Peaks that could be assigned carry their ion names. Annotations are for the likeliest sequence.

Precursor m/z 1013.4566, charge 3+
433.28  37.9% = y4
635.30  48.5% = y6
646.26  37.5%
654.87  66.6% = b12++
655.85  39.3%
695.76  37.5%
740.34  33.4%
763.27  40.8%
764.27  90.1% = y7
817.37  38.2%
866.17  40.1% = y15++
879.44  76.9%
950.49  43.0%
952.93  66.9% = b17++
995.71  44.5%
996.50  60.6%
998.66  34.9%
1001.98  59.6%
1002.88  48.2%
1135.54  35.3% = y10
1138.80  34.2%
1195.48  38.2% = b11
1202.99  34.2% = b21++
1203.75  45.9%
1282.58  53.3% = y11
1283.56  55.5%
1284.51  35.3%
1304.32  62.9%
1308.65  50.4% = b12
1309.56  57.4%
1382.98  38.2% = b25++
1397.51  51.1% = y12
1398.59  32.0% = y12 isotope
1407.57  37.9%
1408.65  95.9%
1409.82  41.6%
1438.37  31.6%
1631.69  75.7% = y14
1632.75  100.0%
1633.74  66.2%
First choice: VETQHLSNDGNIVSFDFQDQESDGTQK
Reliability: good
Elemental formula: C127H192N36O51
Explained intensity: 38%
Observed mass: 3037.348 Da
Residues whose order the peaks leave open: V1-N11, S14-F15, Q18-Q20, S22-D23, G24-T25, Q26-K27

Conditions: Organisms in this study: Bathymodiolus thermophilus and Bathymodiolus azoricus. The sample: material: gill tissue. The proteins had been digested by trypsin. Fragment tolerance: 0.5 m/z.